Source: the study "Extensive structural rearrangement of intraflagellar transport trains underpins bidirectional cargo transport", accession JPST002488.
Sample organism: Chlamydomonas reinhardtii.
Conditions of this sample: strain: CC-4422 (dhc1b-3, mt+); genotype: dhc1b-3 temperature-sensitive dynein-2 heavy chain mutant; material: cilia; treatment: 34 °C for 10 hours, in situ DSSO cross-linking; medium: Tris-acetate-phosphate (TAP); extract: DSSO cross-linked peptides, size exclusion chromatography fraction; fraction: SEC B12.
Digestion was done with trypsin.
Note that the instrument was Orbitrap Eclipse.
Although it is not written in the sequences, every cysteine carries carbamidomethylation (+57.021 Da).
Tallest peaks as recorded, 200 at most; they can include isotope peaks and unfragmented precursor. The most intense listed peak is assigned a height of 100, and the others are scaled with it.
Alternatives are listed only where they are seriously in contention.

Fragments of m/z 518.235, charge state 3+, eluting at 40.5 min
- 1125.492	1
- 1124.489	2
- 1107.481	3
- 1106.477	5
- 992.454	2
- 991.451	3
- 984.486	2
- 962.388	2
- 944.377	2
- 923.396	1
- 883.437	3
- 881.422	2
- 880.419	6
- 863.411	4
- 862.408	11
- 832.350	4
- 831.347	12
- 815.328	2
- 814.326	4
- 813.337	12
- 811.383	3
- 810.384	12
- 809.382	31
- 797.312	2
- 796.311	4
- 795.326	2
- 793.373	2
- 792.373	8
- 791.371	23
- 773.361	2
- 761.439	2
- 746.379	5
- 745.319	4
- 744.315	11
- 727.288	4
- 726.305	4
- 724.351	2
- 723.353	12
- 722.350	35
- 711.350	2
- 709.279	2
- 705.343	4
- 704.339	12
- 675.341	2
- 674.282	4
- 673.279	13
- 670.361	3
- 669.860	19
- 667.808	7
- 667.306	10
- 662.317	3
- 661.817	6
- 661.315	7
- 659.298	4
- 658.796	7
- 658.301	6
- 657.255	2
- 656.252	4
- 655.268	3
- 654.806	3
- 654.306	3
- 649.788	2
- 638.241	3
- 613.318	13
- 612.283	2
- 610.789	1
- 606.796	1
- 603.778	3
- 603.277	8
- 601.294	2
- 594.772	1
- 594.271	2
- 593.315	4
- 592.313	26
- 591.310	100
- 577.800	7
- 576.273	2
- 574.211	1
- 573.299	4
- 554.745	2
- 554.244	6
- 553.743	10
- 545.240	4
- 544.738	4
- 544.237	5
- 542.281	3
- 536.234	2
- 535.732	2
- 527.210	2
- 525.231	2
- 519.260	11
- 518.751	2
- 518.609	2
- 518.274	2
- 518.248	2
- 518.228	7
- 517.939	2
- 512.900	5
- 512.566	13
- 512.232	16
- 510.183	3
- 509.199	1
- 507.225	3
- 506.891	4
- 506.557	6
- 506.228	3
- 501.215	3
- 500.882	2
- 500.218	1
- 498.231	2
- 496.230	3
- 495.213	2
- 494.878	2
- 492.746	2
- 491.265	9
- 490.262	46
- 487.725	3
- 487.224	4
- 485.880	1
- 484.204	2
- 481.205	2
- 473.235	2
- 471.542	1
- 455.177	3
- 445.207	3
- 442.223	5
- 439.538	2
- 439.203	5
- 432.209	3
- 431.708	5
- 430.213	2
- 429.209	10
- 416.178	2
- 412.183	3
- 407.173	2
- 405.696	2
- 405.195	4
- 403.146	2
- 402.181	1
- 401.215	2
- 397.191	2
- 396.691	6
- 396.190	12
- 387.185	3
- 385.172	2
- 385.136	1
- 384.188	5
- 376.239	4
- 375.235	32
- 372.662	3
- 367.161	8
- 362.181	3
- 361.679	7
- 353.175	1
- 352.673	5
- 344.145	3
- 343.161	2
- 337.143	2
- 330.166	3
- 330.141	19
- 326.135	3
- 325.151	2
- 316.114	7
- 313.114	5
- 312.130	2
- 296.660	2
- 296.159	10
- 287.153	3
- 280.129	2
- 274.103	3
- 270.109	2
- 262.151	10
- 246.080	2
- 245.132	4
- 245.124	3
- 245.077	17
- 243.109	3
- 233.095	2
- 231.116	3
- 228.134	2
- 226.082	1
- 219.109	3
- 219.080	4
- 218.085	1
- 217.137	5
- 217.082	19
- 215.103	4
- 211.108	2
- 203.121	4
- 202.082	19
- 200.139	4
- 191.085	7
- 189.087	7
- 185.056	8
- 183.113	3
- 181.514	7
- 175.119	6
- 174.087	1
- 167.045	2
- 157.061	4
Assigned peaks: y1 +R = 175.12; y2 +S = 262.15; y3 +L = 375.24; y4 +D = 490.26; y5 +T = 591.31; y5++ = 296.16; y6 +M = 722.35; y6++ = 361.68; y7 +S = 809.38; y7++ = 405.20; y8 +A = 880.42; y10 +DE = 1124.49; y11++ +V = 612.28; b2 +SN = 202.08; b3 +Q = 330.14; b4 +V = 429.21; b5 +D = 544.24; b6 +E = 673.28; b7 +A = 744.32; b8 +S = 831.35; b9 +M = 962.39; y2-NH3 = 245.12; y4-NH3 = 473.24; y5-H2O = 573.30; y5-H2O++ = 287.15; y6-H2O = 704.34; y6-H2O++ = 352.67; y7-H2O = 791.37; y7-H2O++ = 396.19; y8-H2O = 862.41; y8-H2O++ = 431.71; y9-H2O = 991.45; y9-H2O++ = 496.23; y10-H2O = 1106.48; y10-H2O++ = 553.74; y11-H2O++ = 603.28; y12-H2O++ = 667.31; b2-NH3 = 185.06; b3-H2O = 312.13; b3-NH3 = 313.11; b4-NH3 = 412.18; b5-NH3 = 527.21; b6-H2O = 655.27; b6-NH3 = 656.25; b7-H2O = 726.31; b7-NH3 = 727.29; b8-H2O = 813.34; b8-NH3 = 814.33; b9-H2O = 944.38; a2 = 174.09; a4 = 401.22; prec-H2O+++ = 512.23; internal TD-CO = 189.09; internal SM-CO = 191.09; internal QV-CO = 200.14; internal VD = 215.10; internal TD = 217.08; internal SM = 219.08; internal QV = 228.13; internal MT = 233.10; internal NQ = 243.11; internal DE = 245.08; internal DEA = 316.11; internal VDE-H2O = 326.14; internal TDL = 330.17; internal QVD = 343.16; internal VDE = 344.15; internal DEAS = 403.15; internal TD isotope = 218.09; internal DE isotope = 246.08; y5++ isotope = 296.66; y6-H2O++ isotope = 353.18; y6++ isotope = 362.18; y3 isotope = 376.24; y7-H2O++ isotope = 396.69; y7-H2O++ 2nd isotope = 397.19; y7++ isotope = 405.70; b4 isotope = 430.21; y8-H2O++ isotope = 432.21; y4 isotope = 491.27; prec-H2O+++ isotope = 512.57; prec-H2O+++ 2nd isotope = 512.90; y10-H2O++ isotope = 554.24; y10-H2O++ 2nd isotope = 554.75; y5 isotope = 592.31; y5 2nd isotope = 593.32; y11-H2O++ isotope = 603.78; b6-NH3 isotope = 657.26; y12-H2O++ isotope = 667.81; b6 isotope = 674.28; y6-H2O isotope = 705.34; y6 isotope = 723.35; y6 2nd isotope = 724.35; b7 isotope = 745.32; y7-H2O isotope = 792.37; y7-H2O 2nd isotope = 793.37; y7 isotope = 810.38; y7 2nd isotope = 811.38; b8-NH3 isotope = 815.33; b8 isotope = 832.35; y8-H2O isotope = 863.41; y8 isotope = 881.42; y9-H2O isotope = 992.45; y10-H2O isotope = 1107.48; y10 isotope = 1125.49
Candidate: SNQVDEASMTDLSR, probability 99%
Calculated monoisotopic mass: 1551.6835 Da; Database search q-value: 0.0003; Organism: Chlamydomonas reinhardtii; Measured neutral mass: 1551.683 Da; Order taken from the database: S1-N2